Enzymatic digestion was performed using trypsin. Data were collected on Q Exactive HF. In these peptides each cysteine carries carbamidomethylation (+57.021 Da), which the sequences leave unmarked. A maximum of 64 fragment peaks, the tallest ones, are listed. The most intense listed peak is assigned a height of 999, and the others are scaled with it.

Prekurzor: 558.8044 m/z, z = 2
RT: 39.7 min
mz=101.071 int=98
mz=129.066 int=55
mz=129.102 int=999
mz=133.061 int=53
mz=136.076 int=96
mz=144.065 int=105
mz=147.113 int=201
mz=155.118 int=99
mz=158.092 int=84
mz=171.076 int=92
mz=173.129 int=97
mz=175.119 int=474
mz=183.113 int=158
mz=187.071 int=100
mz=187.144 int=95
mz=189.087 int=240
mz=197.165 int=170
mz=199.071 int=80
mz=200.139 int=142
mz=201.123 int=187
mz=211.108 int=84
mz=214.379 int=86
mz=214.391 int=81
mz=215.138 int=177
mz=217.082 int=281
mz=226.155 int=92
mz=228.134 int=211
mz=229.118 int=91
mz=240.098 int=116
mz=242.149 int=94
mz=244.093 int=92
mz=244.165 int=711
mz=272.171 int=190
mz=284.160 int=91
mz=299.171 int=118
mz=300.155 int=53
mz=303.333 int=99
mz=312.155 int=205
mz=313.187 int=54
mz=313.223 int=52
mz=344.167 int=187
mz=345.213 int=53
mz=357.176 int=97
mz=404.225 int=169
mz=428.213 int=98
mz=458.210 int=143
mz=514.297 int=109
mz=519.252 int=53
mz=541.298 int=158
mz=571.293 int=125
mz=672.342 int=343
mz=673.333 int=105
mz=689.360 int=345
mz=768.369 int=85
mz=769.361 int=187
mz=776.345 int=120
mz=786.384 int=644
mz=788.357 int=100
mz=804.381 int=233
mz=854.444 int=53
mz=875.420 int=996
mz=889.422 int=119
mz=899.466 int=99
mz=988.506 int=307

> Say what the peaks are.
[(158.092, "y(1)-NH3"), (175.119, "y(1)"), (244.093, "ADG internal"), (300.155, "IAD internal"), (313.223, "b(3)"), (357.176, "IADG internal"), (404.225, "y(4)"), (519.252, "y(5)"), (689.360, "y(7)"), (804.381, "y(8)"), (875.420, "y(9)"), (988.506, "y(10)")]

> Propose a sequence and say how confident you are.
KIADGLDAASR
Confidence: 99%

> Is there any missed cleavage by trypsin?
1: after K1.